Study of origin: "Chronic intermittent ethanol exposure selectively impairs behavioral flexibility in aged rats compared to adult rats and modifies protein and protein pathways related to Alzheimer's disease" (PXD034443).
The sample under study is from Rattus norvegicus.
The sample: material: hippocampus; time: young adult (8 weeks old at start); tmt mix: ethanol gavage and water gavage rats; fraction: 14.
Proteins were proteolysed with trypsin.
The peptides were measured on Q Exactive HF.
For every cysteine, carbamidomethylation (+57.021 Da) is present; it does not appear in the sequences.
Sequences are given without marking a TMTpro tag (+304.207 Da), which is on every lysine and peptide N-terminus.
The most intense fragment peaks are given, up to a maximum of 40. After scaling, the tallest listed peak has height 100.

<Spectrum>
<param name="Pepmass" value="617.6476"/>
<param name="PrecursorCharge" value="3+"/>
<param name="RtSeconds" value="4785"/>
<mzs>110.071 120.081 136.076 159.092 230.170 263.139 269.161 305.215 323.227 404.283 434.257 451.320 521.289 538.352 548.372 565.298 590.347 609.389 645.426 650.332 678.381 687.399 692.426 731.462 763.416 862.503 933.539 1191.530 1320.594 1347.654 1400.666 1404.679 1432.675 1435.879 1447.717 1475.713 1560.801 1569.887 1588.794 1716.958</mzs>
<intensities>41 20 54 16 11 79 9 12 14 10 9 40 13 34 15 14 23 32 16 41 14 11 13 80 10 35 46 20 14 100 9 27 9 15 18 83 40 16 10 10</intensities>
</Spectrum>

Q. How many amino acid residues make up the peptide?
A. 13 residues long.

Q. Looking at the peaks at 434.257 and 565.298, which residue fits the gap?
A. The two peaks differ by 131.041; this matches methionine (M), residue mass 131.040.

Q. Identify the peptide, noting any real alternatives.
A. EMIPGRDEDQLPF 0.99

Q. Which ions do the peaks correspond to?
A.
- y2 +PF, 263.139
- b1 +E, 434.257
- b2 +M, 565.298
- b3 +I, 678.381
- b9, 1347.654
- b10 +Q, 1475.713
- b11 +L, 1588.794
- a10, 1447.717
- a11, 1560.801
- imm F, 120.081
- cleaved tag, 305.215

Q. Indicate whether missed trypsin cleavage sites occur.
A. Yes; the enzyme missed 1, after R6.